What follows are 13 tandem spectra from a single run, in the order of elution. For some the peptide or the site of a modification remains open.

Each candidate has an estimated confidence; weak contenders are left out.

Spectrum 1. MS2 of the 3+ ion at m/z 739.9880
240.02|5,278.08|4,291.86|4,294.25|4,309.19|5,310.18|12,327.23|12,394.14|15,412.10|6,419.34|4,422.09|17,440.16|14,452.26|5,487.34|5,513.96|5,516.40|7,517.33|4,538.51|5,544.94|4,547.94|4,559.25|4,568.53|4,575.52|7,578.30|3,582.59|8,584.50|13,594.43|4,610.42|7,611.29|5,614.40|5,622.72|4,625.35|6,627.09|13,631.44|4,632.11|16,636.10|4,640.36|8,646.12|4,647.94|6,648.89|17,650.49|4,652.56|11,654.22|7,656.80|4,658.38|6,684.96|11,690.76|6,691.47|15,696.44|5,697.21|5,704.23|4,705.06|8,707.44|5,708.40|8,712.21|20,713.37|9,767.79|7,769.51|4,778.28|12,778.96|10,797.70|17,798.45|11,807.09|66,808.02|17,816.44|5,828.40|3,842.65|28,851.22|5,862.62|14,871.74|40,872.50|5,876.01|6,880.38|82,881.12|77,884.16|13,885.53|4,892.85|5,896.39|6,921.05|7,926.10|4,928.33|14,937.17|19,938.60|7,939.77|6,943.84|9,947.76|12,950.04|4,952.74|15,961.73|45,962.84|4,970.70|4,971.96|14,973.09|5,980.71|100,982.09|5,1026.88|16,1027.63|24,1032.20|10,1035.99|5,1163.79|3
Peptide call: EQSIFGDHRDEEEETHMK with an M+1 precursor (fairly high)
Molecular formula: C91H137N27O36S
Backbone bonds with an ion: 8 of 17
Residues whose order the peaks leave open: E1-Q2, G6-H8, R9-D10, T15-H16, M17-K18
Fragment ions:
y_16²⁺	980.71
y_14²⁺	880.38
y_13²⁺	807.09
b_16-H2O²⁺	961.73
y_15²⁺	937.17
b_11-H2O²⁺	648.89
b_17-H2O²⁺	1026.88
b_4-H2O	440.16
b_10-H2O²⁺	584.50
b_3-H2O	327.23
y_10²⁺	652.56
y_8	1032.20
y_4	516.40
b_8-H2O	896.39
y_2	278.08

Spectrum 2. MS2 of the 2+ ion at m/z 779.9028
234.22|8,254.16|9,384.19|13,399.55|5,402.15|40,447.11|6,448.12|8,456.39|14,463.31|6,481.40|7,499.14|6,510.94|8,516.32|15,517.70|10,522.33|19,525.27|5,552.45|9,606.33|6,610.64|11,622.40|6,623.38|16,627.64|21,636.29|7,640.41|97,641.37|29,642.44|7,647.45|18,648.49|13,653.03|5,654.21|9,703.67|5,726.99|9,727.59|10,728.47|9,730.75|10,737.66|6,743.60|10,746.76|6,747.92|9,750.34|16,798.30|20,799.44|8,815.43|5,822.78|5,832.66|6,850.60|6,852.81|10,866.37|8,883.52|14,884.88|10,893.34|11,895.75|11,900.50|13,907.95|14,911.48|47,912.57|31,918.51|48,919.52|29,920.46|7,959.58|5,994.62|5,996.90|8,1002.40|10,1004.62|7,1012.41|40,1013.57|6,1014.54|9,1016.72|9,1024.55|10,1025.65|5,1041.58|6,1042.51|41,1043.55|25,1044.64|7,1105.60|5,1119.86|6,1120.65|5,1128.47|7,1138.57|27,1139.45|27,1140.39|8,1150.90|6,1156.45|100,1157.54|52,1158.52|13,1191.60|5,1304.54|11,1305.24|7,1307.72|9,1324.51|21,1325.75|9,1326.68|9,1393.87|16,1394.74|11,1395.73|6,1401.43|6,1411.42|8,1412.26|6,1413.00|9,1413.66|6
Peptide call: RPISADSAIMNPASK with an M+1 precursor (medium); or RPISADSAIMN[+0.9840]PASK (very low)
Fragment ions for the leading candidate:
b_11	1156.45
b_6	640.41
b_11 13C	1157.54
y_9	918.51
b_9	911.48
b_10	1042.51
y_4	402.15
b_9 13C	912.57
b_6 13C	641.37
y_9 13C	919.52
b_11-NH3	1139.45
b_11-H2O	1138.57
b_10 13C	1043.55
b_13	1324.51
b_8	798.30
y_6	647.45
b_6-NH3	623.38
y_5	516.32
b_9²⁺	456.39
y_4-H2O	384.19
y_9-H2O	900.50
b_9-H2O	893.34
y_13	1304.54
b_10-H2O	1024.55
b_13-NH3	1307.72
b_2	254.16
b_8 13C	799.44
b_11-NH3 13C	1140.39
y_2	234.22
y_5-NH3	499.14
b_6-H2O	622.40
b_10-H2O 13C	1025.65
b_5	525.27
y_12	1191.60
y_13²⁺	653.03

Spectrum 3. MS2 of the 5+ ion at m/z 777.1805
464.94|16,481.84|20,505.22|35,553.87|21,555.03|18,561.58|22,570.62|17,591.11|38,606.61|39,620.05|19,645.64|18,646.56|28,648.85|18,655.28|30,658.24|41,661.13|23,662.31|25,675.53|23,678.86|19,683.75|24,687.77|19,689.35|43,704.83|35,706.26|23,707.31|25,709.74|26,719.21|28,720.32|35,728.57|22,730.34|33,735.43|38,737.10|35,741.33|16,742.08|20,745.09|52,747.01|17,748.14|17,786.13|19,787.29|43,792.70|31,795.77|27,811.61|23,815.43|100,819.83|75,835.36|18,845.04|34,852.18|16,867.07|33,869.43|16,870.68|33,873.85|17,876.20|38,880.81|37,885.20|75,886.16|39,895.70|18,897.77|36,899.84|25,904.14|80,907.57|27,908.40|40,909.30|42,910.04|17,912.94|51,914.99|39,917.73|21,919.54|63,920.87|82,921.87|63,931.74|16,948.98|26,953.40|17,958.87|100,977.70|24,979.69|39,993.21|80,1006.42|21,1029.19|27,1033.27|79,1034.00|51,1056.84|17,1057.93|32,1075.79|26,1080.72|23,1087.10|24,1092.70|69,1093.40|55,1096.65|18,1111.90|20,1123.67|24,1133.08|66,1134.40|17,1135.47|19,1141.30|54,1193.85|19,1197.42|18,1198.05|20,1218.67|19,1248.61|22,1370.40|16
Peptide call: SFEN[+0.9840]KPPAHIAASHLSEPAKPAHSQNQSNFSSYSSK (low); or SFENKPPAHIAASHLSEPAKPAHSQNQSNFSSYSSK with an M+1 precursor (very low)
Fragment ions for the leading candidate:
y_19²⁺	1033.27
y_31³⁺	1092.70
y_8	919.54
y_21²⁺	1141.30
b_14²⁺	745.09
y_6	658.24
b_9²⁺	505.22
b_16²⁺	845.04
b_20²⁺	1057.93
y_17²⁺ or b_18-H2O²⁺	948.98
y_11	1248.61
y_9	1006.42
y_32³⁺	1135.47
y_10	1134.40

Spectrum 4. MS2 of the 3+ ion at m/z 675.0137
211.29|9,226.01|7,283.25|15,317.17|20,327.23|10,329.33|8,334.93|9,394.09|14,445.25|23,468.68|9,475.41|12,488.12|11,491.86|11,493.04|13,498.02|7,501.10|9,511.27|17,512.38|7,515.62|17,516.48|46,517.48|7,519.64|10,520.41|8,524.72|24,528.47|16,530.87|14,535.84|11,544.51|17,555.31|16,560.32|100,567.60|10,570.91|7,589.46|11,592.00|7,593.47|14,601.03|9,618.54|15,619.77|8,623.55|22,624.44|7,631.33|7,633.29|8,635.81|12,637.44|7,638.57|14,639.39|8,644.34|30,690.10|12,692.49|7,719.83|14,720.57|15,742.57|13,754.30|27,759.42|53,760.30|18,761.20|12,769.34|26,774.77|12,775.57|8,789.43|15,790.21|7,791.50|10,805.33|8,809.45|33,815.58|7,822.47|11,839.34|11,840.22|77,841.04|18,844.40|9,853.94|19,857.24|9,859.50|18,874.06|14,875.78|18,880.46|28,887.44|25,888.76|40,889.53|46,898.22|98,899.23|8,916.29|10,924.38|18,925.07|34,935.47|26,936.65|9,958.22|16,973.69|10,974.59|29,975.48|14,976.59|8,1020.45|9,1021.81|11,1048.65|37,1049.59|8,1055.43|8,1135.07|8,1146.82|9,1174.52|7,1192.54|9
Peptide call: VQEQVHTLLSQ[+0.9840]DQAQAAR (low); or VQEQVHTLLSQDQAQAAR with an M+1 precursor (very low); or VQEQ[+0.9840]VHTLLSQDQAQAAR (very low); or VQ[+0.9840]EQVHTLLSQDQAQAAR (very low)
Fragment ions for the leading candidate:
y_16²⁺	898.22
y_7	759.42
b_16²⁺	889.53
y_5 or b_9-NH3²⁺	516.48
b_9	1048.65
b_17²⁺	925.07
y_6	644.34
b_13²⁺	754.30
b_8	935.47
b_9²⁺	524.72
y_4	445.25
y_3	317.17
b_15²⁺	853.94
y_7 13C	760.30
y_13²⁺	720.57
b_7	822.47
b_8 13C	936.65
b_7-NH3	805.33
b_9 13C	1049.59
a_3	329.33

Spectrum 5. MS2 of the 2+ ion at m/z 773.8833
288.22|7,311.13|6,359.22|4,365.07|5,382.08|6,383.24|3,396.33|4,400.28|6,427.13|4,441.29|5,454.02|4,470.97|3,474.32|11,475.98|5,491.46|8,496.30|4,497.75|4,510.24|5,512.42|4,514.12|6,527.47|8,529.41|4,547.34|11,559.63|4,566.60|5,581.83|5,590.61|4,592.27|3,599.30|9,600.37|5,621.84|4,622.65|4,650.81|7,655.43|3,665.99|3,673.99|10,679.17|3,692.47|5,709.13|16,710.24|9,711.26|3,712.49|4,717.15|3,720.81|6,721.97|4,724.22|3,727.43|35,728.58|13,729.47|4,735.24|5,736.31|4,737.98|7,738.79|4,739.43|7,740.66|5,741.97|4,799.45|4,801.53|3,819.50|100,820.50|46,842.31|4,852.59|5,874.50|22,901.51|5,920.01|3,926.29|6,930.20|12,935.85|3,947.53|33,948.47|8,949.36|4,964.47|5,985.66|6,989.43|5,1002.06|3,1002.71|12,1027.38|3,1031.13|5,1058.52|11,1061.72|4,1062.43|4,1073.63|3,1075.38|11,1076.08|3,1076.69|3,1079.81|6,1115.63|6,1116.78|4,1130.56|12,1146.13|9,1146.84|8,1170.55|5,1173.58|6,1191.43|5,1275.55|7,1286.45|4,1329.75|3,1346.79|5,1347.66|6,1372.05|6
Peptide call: AQAEAQQPTFDALR with an M+1 precursor (medium); or AQ[+0.9840]AEAQQPTFDALR (very low)
Fragment ions for the leading candidate:
y_7	819.50
y_7 13C	820.50
b_7	727.43
y_8	947.53
b_7 13C	728.58
y_9-NH3	1058.52
y_4	474.32
y_12²⁺	673.99
b_6	599.30
y_8 13C	948.47
y_2	288.22
b_4	400.28
b_11-NH3	1170.55
y_12	1346.79
y_3	359.22
y_7-H2O	801.53

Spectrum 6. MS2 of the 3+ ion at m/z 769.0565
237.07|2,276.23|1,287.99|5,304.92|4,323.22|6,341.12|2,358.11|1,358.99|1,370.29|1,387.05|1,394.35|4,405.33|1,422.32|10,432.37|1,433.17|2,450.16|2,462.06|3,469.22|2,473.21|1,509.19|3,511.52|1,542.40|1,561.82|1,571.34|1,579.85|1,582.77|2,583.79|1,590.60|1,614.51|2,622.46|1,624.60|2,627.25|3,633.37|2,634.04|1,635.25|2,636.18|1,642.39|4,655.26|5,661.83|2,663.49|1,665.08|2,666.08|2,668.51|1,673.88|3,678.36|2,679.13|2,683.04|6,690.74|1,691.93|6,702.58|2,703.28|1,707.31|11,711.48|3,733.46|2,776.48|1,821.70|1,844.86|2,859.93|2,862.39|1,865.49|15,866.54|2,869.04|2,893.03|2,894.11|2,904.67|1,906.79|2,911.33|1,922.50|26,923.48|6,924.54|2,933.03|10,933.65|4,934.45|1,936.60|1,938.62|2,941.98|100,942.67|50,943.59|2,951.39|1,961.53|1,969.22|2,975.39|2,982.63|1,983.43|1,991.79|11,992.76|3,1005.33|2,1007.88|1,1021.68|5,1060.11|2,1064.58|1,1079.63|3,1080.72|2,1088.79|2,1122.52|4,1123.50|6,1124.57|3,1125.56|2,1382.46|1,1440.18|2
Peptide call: GQHVPGSPFQFTVGPLGEGGAHK with an M+1 precursor (fairly high)
Molecular formula: C104H154N30O30
Backbone bonds with an ion: 9 of 22
Residues whose order the peaks leave open: G1-Q2, P5-F11, P15-L16, G17-H22
Fragment ions:
y_19²⁺	941.98
y_10	922.50
y_9	865.49
y_20²⁺	991.79
y_21³⁺	707.31
y_19-H2O²⁺	933.03
b_4	422.32
b_13-H2O²⁺	683.04
b_3	323.22
y_10 13C	923.48
b_13²⁺	691.93
y_7	655.26
y_11	1021.68
b_12²⁺	642.39
y_12	1122.52
b_22²⁺	1079.63
y_10²⁺	462.06
b_14-H2O²⁺	711.48
y_21²⁺	1060.11
y_9 13C	866.54
b_11-H2O²⁺	582.77

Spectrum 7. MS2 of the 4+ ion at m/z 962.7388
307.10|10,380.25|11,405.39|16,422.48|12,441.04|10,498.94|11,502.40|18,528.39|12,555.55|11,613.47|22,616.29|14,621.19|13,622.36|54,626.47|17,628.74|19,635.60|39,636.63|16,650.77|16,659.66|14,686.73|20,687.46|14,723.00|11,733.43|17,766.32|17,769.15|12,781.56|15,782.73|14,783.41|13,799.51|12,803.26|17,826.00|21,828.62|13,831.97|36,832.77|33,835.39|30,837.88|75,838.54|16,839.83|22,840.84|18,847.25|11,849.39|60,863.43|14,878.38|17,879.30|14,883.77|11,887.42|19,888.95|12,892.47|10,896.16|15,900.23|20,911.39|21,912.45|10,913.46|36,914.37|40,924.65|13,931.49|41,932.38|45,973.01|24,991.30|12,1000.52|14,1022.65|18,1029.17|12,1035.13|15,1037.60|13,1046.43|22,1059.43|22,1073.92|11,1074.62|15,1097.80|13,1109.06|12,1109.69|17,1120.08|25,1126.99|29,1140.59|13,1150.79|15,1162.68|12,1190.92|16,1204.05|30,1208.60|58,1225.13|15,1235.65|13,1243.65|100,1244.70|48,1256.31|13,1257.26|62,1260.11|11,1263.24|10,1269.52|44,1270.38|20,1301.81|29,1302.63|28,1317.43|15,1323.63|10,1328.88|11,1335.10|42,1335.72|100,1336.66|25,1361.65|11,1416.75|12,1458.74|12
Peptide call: ALDEVTSSQPPPLPPPPPPAQETQEPSPILDSEETR with an M+1 precursor (medium)
Fragment ions:
y_11	1243.65
b_13	1335.72
y_7	849.39
y_11²⁺	622.36
y_11 13C	1244.70
b_9	931.49
b_9-H2O	913.46
b_13 13C	1336.66
y_9 or b_21²⁺	1059.43
y_3	405.39
y_5	621.19
b_5	528.39
y_27²⁺	1458.74
y_25²⁺	1361.65

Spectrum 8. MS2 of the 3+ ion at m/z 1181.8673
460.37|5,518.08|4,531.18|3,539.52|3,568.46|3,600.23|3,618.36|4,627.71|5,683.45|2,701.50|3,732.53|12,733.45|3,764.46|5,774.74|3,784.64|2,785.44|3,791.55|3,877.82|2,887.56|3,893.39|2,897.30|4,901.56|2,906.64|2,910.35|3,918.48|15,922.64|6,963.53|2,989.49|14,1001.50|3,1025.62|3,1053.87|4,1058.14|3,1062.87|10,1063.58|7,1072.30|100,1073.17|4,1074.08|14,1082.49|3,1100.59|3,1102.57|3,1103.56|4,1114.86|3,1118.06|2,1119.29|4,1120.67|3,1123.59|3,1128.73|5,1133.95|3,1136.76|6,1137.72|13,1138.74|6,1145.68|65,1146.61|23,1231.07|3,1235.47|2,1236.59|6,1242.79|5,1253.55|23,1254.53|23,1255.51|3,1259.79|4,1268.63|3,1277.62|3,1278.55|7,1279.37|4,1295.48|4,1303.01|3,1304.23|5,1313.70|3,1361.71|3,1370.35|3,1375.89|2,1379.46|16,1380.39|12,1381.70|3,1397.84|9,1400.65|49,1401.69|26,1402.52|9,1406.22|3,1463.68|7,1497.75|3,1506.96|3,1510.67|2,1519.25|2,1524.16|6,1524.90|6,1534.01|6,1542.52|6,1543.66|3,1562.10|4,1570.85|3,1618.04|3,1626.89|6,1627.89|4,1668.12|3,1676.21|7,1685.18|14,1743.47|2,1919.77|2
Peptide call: GTQHSLC[+57.0215]IQEVFPEDTGTYTC[+57.0215]EAWNSAGEVR with an M+1 precursor (medium); or GTQHSLC[+57.0215]IQ[+0.9840]EVFPEDTGTYTC[+57.0215]EAWNSAGEVR (very low)
Fragment ions for the leading candidate:
y_19²⁺	1072.30
y_20²⁺	1145.68
b_12	1400.65
b_12 13C	1401.69
b_11	1253.55
y_12	1379.46
y_8	918.48
y_9	989.49
b_30²⁺	1685.18
y_7	732.53
y_19-H2O²⁺	1062.87
y_11	1278.55
b_11-NH3	1236.59
y_11 13C	1279.37
y_6	618.36
b_19²⁺	1082.49
b_22²⁺	1277.62
y_10-H2O	1100.59
b_24²⁺	1406.22
b_28²⁺	1570.85
b_9	1025.62
b_13	1497.75
y_7 13C	733.45

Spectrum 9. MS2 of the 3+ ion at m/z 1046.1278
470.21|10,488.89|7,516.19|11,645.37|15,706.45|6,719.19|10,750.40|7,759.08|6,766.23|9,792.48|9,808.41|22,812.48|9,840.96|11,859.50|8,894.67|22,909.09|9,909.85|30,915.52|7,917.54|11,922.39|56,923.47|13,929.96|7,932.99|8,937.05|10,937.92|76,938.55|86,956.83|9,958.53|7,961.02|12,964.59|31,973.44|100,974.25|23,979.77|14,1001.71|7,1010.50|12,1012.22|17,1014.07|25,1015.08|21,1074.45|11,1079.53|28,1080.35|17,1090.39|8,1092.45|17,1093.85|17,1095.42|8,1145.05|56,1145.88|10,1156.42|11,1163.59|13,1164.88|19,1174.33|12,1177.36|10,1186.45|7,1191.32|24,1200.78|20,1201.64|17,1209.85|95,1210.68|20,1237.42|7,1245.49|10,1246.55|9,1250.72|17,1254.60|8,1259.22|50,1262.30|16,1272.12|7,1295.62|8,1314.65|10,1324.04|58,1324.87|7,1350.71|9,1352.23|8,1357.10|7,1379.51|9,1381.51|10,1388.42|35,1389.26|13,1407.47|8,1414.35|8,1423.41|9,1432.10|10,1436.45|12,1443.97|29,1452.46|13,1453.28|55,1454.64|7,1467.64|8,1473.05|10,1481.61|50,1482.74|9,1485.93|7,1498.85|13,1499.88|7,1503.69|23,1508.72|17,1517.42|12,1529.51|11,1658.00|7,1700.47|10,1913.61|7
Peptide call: MTEEEVEMLVAGHEDSN[-17.0265]GC[+57.0215]INYEELVR (medium)
Fragment ions:
y_17²⁺	973.44
y_21²⁺	1209.85
y_16²⁺	937.92
y_23²⁺	1324.04
y_7	922.39
y_20²⁺	1145.05
y_22²⁺	1259.22
b_26²⁺	1481.61
y_24²⁺	1388.42
y_17-H2O²⁺	964.59
y_15²⁺	909.85
y_19²⁺	1079.53
y_18-H2O²⁺	1014.07
b_10	1191.32
b_16²⁺	894.67
y_6	808.41
b_21²⁺	1164.88
b_9	1092.45
y_5	645.37
y_25²⁺	1452.46
y_7 13C	923.47
y_12	1436.45
y_4	516.19
b_9-H2O	1074.45
y_14²⁺	840.96
b_25²⁺	1432.10
b_15	1700.47
b_6	719.19
y_23-H2O²⁺	1314.65
b_22-H2O²⁺	1237.42

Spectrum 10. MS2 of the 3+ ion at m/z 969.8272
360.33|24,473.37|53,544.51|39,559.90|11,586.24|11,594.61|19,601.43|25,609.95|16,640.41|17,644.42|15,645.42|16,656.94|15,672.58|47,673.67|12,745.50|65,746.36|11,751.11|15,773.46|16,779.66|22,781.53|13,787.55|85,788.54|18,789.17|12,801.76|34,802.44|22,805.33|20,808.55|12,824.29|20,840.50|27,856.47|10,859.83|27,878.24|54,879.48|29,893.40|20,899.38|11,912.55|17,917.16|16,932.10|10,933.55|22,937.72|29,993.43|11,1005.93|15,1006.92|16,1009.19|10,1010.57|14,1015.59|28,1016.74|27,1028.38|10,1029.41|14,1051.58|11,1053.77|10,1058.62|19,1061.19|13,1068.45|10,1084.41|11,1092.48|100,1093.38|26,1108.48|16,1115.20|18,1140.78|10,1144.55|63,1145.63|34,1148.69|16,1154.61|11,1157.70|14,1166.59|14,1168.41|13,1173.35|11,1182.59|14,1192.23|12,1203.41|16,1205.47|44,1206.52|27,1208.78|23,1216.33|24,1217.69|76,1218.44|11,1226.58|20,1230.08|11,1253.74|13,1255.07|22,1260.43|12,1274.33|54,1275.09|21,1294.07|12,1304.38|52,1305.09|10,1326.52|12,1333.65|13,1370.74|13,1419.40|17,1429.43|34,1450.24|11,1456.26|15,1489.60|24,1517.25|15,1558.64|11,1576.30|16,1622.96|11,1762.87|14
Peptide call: VAEFFQGVDVIVNASSVEDIDAGAIGQR with an M+1 precursor (fairly high)
Molecular formula: C127H200N34O44
Backbone bonds with an ion: 14 of 27
Residues whose order the peaks leave open: V1-E3, F4-D9, N13-S15, S16-V17, D19-I20, G26-R28
Fragment ions:
b_10	1092.48
y_8	787.55
b_24²⁺	1217.69
y_11	1144.55
b_25²⁺	1274.33
y_4	473.37
y_25²⁺	1304.38
y_7	672.58
b_11	1205.47
y_5	544.51
y_16²⁺	801.76
y_11 13C	1145.63
b_18-H2O²⁺	937.72
y_10	1015.59
b_11 13C	1206.52
y_6	601.43
y_3	360.33
b_24-H2O²⁺	1208.78
y_8 13C	788.54
b_17	1762.87
b_15²⁺	789.17
y_7 13C	673.67
b_9	993.43
b_23-H2O²⁺	1173.35

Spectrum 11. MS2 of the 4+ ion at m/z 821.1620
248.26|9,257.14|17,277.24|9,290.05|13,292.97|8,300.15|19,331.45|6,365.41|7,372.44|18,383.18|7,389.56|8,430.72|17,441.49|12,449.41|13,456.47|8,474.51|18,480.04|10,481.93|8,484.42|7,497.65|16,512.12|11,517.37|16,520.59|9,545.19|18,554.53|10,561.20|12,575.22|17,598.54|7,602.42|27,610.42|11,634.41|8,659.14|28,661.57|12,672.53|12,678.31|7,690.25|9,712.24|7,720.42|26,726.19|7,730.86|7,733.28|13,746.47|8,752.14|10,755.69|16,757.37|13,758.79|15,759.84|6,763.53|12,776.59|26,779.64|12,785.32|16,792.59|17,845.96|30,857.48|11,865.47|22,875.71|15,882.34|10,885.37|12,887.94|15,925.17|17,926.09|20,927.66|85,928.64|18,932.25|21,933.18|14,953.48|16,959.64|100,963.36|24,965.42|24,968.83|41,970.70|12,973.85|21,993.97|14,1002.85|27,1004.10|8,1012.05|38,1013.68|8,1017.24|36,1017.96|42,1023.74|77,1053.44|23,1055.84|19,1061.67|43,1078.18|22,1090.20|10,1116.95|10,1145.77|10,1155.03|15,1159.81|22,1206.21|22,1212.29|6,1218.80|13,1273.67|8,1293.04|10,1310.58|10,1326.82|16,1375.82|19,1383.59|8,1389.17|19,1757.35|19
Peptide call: VNPPGIMSILDDVC[+57.0215]ATMHAVGEGADQTLLQK with an M+1 precursor (low); or VN[+0.9840]PPGIMSILDDVC[+57.0215]ATMHAVGEGADQTLLQK (very low)
Fragment ions for the leading candidate:
b_20²⁺ or y_30³⁺	1061.67
b_19²⁺	1012.05
y_5	602.42
y_11	1159.81
y_9	973.85
b_22²⁺	1155.03
b_24²⁺	1218.80
b_8-NH3	779.64
b_21²⁺	1090.20
b_22-H2O²⁺	1145.77
y_6	730.86
y_4-NH3	484.42

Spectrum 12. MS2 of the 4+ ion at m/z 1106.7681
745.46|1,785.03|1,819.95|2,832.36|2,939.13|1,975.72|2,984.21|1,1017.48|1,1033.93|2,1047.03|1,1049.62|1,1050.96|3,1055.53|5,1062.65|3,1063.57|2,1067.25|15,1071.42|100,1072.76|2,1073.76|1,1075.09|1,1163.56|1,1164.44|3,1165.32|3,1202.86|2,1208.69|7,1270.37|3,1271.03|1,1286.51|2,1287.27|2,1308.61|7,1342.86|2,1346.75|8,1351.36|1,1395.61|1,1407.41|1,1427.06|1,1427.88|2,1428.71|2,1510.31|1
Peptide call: AAPFNNWMESAM[+15.9949]EDLQDMFIVHTIEEIEGLISAHDQFK with an M+1 precursor (very low); or AAPFN[+0.9840]NWMESAM[+15.9949]EDLQDMFIVHTIEEIEGLISAHDQFK (very low); or AAPFNN[+0.9840]WMESAM[+15.9949]EDLQDMFIVHTIEEIEGLISAHDQFK (very low); or AAPFNN[+0.9840]WM[+15.9949]ESAMEDLQDMFIVHTIEEIEGLISAHDQFK (very low)
Fragment ions for the leading candidate:
y_33³⁺	1308.61
y_32³⁺	1270.37
y_22²⁺	1286.51
y_36³⁺	1427.88
y_7	832.36

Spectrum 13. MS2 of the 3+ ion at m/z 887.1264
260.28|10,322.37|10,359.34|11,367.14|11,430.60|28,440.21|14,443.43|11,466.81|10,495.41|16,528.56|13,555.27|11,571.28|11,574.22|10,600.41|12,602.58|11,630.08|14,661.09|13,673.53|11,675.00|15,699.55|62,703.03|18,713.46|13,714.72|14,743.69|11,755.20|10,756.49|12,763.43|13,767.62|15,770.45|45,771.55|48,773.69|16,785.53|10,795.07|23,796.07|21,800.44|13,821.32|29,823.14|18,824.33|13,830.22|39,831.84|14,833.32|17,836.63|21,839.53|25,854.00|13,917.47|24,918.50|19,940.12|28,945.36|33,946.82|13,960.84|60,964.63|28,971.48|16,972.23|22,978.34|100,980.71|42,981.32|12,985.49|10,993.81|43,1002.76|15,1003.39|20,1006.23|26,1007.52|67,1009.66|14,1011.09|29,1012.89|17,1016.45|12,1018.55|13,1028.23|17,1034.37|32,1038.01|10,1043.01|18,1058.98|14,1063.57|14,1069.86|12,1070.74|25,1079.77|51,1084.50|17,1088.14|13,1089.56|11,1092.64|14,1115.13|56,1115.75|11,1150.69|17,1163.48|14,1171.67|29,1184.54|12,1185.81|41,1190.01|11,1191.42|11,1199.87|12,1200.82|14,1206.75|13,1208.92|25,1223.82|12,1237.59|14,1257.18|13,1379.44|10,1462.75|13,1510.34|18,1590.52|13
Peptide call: NAM[+15.9949]QIVGFMDHEAESVLAVVAAVLK with an M+1 precursor (low); or N[+0.9840]AM[+15.9949]QIVGFMDHEAESVLAVVAAVLK (very low); or NAM[+15.9949]Q[+0.9840]IVGFMDHEAESVLAVVAAVLK (very low)
Fragment ions for the leading candidate:
y_7	699.55
b_21²⁺	1115.13
b_20²⁺	1079.77
y_8	770.45
y_19²⁺	993.81
b_18²⁺	980.71
b_17²⁺	945.36
b_20-H2O²⁺	1070.74
y_20²⁺	1043.01
b_22²⁺	1150.69
y_23²⁺	1237.59
b_7-NH3	713.46
y_6	600.41
y_11	1069.86
b_6	673.53
y_3	359.34
b_5	574.22
y_2	260.28

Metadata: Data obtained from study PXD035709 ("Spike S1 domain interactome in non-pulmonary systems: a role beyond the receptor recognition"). The sample was obtained from Homo sapiens. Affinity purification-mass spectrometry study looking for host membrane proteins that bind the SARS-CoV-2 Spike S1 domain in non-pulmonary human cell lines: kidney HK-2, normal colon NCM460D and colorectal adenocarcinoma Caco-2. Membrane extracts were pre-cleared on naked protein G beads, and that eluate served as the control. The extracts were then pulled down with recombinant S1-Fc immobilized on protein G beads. Experimental condition: strain: HK-2 (kidney); material: cell membrane protein extract; treatment: pre-clearing control (naked protein G beads); extract: protein G bead eluate (5% SDS). Proteins were proteolysed with trypsin. Recorded with CID fragmentation (instrument: LTQ). Low-resolution MS/MS; allow 0.5 m/z on fragment masses.